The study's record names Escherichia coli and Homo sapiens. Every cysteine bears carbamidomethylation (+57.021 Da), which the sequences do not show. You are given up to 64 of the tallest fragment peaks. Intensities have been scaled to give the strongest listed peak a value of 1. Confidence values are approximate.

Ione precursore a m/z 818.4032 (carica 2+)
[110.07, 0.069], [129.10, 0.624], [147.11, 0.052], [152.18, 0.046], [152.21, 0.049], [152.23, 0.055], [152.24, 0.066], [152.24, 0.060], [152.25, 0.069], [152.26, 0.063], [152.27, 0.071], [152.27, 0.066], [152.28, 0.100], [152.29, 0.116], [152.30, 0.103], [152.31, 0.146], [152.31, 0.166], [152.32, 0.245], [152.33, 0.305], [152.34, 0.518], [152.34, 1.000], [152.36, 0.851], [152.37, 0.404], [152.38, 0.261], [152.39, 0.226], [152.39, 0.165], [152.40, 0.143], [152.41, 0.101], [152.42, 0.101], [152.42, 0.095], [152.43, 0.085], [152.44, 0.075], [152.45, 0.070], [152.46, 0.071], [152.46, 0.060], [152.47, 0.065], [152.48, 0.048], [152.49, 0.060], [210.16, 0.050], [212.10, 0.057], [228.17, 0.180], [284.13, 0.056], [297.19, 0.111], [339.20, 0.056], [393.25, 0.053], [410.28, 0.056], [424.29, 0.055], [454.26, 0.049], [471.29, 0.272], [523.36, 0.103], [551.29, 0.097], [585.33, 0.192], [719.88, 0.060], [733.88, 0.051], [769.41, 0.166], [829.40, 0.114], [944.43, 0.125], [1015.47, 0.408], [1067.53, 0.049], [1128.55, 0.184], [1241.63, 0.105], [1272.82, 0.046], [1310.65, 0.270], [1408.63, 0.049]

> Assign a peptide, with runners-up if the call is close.
* VKS(ph)LIADEDNPNLK (very strong, 99%)

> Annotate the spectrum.
147.11 → y1 +K
471.29 → y4 +PNL
585.33 → y5 +N
829.40 → y7 +ED
944.43 → y8 +D
1015.47 → y9 +A
1128.55 → y10 +I
1241.63 → y11 +L
1408.63 → y12 +S(ph)
228.17 → b2 +VK
129.10 → y1-H2O
454.26 → y4-NH3
1310.65 → y12-H3PO4
719.88 → y13-H3PO4 2+
210.16 → b2-H2O
297.19 → b3-H3PO4
410.28 → b4-H3PO4
523.36 → b5-H3PO4
1067.53 → b10-H3PO4
769.41 → precursor-H3PO4 2+